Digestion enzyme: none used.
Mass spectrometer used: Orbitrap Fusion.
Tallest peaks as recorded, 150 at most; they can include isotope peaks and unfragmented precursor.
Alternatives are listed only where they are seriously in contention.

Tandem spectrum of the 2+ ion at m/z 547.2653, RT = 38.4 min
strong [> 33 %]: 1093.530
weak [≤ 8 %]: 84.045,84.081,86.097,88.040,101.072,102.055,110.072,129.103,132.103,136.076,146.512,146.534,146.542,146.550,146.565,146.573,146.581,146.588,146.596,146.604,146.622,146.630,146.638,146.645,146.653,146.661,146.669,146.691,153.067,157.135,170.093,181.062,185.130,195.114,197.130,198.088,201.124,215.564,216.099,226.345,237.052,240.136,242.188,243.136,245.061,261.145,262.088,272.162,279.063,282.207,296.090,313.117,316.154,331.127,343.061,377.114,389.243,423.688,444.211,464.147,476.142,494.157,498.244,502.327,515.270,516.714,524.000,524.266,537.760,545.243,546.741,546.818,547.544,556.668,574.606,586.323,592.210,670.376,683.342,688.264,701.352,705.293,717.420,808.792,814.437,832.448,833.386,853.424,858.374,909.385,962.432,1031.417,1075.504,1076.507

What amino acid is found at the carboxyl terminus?
Leucine or isoleucine, L/I.

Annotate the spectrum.
132.10 y1, 261.15 y2, 389.24 y3, 502.33 y4, 717.42 y6, 832.45 y7, 262.09 b2, 377.11 b3, 464.15 b4, 592.21 b5, 705.29 b6, 833.39 b7, 962.43 b8, 243.14 y2-H2O, 814.44 y7-H2O, 198.09 b2-CH4SO, 245.06 b2-NH3, 313.12 b3-CH4SO, 688.26 b6-NH3, 515.27 parent-CH4SO^2, 1093.53 parent, 84.05 immonium E-H2O, 84.08 immonium K-NH3, 86.10 immonium L/I, 88.04 immonium D, 101.07 immonium Q, 102.06 immonium E

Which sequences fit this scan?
{"NM[Oxidation]DSQLKEL": "very high"}

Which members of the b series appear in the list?
b2, b3, b4, b5, b6, b7 and b8.

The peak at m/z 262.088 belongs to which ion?
The signal at m/z 262.088 is annotated b2: the first 2 residues (NM), charge 1+.

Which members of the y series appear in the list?
y1, y2, y3, y4, y6 and y7.

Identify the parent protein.
Sperm-associated antigen 5 (SPAG5, Q96R06), residues 731 to 739.